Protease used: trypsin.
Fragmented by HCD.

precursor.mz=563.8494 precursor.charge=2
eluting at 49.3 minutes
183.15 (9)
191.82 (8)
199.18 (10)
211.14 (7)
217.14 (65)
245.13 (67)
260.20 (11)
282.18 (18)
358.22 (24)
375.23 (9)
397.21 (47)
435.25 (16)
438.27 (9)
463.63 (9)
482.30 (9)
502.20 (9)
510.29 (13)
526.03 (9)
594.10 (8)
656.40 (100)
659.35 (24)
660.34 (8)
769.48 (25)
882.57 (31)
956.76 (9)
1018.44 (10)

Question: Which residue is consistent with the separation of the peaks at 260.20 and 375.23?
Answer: Here the gap is 115.03, a match for aspartate (D) with its residue mass of 115.03.

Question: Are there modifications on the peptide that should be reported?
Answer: None.

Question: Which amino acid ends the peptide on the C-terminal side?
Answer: The residue is lysine (K).

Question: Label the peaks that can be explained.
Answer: y2 = 260.20 | y3 = 375.23 | y6 = 656.40 | y7 = 769.48 | y8 = 882.57 | b2 = 245.13 | b3 = 358.22 | a2 = 217.14 | int. IP-CO = 183.15 | int. IP = 211.14 | int. IPA = 282.18 | int. PAID = 397.21 | int. PAIDI = 510.29

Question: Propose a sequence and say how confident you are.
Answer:
1) MLIIPAIDIK (0.99)

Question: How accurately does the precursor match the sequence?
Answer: Calculated m/z: 563.8489; error: +1.0 ppm.